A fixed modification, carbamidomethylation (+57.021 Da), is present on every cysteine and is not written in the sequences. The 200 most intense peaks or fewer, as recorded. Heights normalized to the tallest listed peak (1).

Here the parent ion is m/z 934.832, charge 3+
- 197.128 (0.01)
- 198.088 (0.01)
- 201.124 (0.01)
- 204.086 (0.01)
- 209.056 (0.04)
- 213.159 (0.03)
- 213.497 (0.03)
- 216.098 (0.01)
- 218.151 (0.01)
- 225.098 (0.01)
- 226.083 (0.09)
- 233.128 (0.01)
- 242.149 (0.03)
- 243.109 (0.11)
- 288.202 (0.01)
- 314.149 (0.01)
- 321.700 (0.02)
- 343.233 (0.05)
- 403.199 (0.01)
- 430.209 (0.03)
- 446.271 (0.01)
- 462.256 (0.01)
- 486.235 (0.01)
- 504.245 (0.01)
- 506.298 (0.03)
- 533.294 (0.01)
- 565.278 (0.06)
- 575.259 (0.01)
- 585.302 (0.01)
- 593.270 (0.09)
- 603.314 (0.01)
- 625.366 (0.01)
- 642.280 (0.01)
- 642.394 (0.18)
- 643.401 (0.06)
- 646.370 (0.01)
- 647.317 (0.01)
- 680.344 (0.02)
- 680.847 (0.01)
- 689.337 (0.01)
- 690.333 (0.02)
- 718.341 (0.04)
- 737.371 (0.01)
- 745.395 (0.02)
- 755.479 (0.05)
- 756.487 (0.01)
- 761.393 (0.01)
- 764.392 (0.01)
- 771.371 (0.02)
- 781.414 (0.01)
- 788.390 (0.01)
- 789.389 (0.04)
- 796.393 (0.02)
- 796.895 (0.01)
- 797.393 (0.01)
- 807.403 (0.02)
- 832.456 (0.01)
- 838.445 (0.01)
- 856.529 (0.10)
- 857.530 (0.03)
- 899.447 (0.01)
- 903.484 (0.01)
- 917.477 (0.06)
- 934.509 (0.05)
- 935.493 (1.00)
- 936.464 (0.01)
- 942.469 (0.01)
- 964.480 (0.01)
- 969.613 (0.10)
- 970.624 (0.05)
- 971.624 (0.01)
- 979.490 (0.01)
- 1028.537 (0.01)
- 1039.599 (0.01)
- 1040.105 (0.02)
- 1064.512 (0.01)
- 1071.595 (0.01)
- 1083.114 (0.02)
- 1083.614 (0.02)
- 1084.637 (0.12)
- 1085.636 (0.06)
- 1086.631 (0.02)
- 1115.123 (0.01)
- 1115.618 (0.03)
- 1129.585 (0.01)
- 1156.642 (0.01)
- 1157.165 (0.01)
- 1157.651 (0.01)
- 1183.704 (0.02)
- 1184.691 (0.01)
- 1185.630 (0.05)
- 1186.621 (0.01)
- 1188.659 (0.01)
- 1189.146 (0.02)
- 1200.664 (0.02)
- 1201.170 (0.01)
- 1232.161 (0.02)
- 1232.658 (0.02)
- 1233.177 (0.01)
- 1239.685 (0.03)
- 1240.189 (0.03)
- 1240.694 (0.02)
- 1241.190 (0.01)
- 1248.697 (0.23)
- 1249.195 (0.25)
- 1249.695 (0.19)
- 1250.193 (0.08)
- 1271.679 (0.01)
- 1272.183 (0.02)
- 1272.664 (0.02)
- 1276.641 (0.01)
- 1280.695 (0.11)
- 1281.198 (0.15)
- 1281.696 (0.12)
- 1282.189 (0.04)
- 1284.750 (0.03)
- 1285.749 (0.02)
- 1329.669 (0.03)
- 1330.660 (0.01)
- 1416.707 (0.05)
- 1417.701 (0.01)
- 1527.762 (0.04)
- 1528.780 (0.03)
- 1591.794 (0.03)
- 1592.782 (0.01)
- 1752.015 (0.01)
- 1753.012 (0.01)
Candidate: NQPSFSGIRPSVTM[+15.9949]TVDLTLPVSALR 0.99
Modifications: oxidation on M14
Theoretical neutral mass: 2801.4746 Da
Protein: NTR domain-containing protein (DPMN_172131, A0A9D4E2J1)
Residues: 979-1004
Taxon: Dreissena polymorpha
Precursor neutral mass: 2801.474 Da
Fragment ions:
ion	m/z
y2	288.20
y4	446.27
y6	642.39
y6^2	321.70
y7	755.48
y8	856.53
y9	969.61
y10	1084.64
y11	1183.70
y12	1284.75
y20^2	1071.60
y21^2	1115.12
y22^2	1188.66
y23^2	1232.16
y24^2	1280.70
b2	243.11
b21^2	1129.59
y6-17	625.37
y20-64^2	1039.60
y21-64^2	1083.11
y24-64^2	1248.70
y24-18^2	1271.68
b2-18	225.10
b2-17	226.08
y6+i	643.40
y7+i	756.49
y8+i	857.53
y9+i	970.62
y9+2i	971.62
y20-64^2+i	1040.11
y21-64^2+i	1083.61
y10+i	1085.64
y10+2i	1086.63
y23^2+i	1232.66
y24-64^2+i	1249.20
y24-64^2+2i	1249.70
y24-64^2+3i	1250.19
y24-18^2+i	1272.18
y24^2+i	1281.20
y24^2+2i	1281.70
y24^2+3i	1282.19
y12+i	1285.75
Likely co-fragmented peptide: VILQSGSPNAAWAILSDK (2+, m/z 935.51): b2 213.16, y4 462.26, y7 832.46, y11 1185.63, y12 1272.66, y14 1416.71

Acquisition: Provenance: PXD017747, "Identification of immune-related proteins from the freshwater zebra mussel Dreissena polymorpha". The sample analysed here came from Dreissena polymorpha. Enzymatic digestion was performed using trypsin. MS/MS acquired on Q Exactive HF.